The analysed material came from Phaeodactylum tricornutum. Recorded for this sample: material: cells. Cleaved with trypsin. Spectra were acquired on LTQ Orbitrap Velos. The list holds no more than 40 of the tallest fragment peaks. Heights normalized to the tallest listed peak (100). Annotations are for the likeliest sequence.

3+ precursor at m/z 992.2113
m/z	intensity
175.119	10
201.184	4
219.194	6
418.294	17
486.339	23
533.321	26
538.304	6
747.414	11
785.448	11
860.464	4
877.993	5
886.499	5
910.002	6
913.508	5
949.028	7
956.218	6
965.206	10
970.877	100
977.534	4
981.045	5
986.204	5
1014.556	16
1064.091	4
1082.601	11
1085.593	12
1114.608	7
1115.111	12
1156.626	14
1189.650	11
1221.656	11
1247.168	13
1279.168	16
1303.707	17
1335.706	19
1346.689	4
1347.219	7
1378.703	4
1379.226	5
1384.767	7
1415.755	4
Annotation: 175.119: y1+ | 486.339: y4+ | 785.448: y7+ | 886.499: y8+ | 1014.556: y10+ | 1085.593: y11+ | 1156.626: y12+ | 1064.091: y21++ | 1114.608: y22++ | 1221.656: y24++ | 1279.168: y25++ | 418.294: b1+ | 533.321: b2+ | 747.414: b4+ | 538.304: b7++ | 860.464: b13++ | 910.002: b14++ | 981.045: b16++ | 1082.601: y22-CH4SO++ | 1189.650: y24-CH4SO++ | 1247.168: y25-CH4SO++ | 970.877: precursor-CH4SO+++ | 986.204: precursor-H2O+++ | 1115.111: y22++ 13C
Match: (itraq8)-LDVDTARPLLSM(ox)SVAAGATPSDLVVR (99%)
Theoretical neutral mass: 2973.6112 Da
Explained intensity: 76%
Backbone bonds with an ion: 13 of 25
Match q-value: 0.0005
Protein: Uncharacterized protein (PHATR_46710, B5Y3J4)
Residues: 431-456
Organism: Phaeodactylum tricornutum
Measured neutral mass: 2973.612 Da
Residues the ladder does not order: V3-D4, A6-R7, P8-S13, G17-A18, P20-D22, L23-V25